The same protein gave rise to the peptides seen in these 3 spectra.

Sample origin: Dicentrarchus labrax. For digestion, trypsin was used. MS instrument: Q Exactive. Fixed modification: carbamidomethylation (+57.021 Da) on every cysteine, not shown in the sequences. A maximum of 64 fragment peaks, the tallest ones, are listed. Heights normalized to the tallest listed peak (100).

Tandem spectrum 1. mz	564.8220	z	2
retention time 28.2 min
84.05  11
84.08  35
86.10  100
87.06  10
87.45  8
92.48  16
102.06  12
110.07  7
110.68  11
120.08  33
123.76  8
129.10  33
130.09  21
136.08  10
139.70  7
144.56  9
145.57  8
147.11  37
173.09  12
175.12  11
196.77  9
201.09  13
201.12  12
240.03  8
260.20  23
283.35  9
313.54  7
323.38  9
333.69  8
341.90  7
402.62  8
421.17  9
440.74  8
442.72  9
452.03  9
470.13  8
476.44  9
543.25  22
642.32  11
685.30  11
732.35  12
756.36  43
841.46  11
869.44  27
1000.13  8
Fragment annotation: 147.11 = y1 +K; 260.20 = y2 +L; 543.25 = b4; 642.32 = b5 +V; 756.36 = b6 +N; 869.44 = b7 +L; 129.10 = y1-H2O; 130.09 = y1-NH3; 841.46 = a7; 84.05 = imm. E-H2O; 84.08 = imm. K-NH3; 86.10 = imm. L/I; 87.06 = imm. N; 102.06 = imm. E
Suggested sequence: REQEVNLLK 0.99

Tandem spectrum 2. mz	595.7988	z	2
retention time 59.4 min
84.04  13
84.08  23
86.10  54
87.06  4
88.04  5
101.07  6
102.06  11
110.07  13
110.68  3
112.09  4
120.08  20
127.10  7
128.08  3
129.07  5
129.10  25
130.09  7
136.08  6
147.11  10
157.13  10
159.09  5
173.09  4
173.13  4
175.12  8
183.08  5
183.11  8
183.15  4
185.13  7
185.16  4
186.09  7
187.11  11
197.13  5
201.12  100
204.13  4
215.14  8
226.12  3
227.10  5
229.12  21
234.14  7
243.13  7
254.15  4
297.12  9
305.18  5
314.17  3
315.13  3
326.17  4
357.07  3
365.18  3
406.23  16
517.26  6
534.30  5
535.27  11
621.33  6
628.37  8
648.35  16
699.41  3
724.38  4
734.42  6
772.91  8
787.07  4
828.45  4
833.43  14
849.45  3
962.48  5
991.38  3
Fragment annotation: 147.11 = y1 +K; 234.14 = y2 +S; 305.18 = y3 +A; 406.23 = y4 +T; 535.27 = y5 +E; 648.35 = y6 +I; 833.43 = y8 +GQ; 962.48 = y9 +E; 229.12 = b2 +DL; 129.10 = y1-H2O; 130.09 = y1-NH3; 517.26 = y5-H2O; 88.04 = a1; 201.12 = a2; 173.09 = internal-TA; 186.09 = internal-GQ; 215.14 = internal-LE-CO; 243.13 = internal-LE; 297.12 = internal-EGQ-H2O; 315.13 = internal-EGQ; 84.04 = imm. E-H2O; 84.08 = imm. K-NH3; 86.10 = imm. L/I; 101.07 = imm. Q; 102.06 = imm. E
Suggested sequence: DLEGQIETASK 0.99

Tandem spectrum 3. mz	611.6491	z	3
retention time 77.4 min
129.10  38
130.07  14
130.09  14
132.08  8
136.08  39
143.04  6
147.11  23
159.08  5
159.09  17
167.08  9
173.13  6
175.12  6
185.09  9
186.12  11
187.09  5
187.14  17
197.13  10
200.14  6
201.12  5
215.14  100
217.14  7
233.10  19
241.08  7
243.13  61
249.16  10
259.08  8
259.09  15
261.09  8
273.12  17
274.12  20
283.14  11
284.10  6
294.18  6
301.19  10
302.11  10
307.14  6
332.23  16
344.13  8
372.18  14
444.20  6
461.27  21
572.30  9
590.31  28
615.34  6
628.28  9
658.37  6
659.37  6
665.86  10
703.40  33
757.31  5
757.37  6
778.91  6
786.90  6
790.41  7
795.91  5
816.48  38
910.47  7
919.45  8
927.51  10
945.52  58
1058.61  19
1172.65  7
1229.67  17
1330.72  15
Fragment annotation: 147.11 = y1 +K; 332.23 = y3 +GK; 461.27 = y4 +E; 590.31 = y5 +E; 703.40 = y6 +L; 816.48 = y7 +L; 945.52 = y8 +E; 1058.61 = y9 +I; 1172.65 = y10 +N; 1229.67 = y11 +G; 615.34 = y11++; 1330.72 = y12 +T; 665.86 = y12++; 795.91 = y14++ +EM; 243.13 = b2 +LE; 372.18 = b3 +E; 129.10 = y1-H2O; 130.09 = y1-NH3; 572.30 = y5-H2O; 927.51 = y8-H2O; 786.90 = y14-H2O++; 757.31 = b7-H2O; 215.14 = a2; 159.08 = internal-TG; 186.12 = internal-GK; 233.10 = internal-MT; 241.08 = internal-EE-H2O; 259.09 = internal-EE; 261.09 = internal-EM; 273.12 = internal-TGN
Suggested sequence: LEEMTGNIELLEEGKK 0.99

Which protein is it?
Myosin heavy chain 11 (myh11a, A0A8C4HLP8).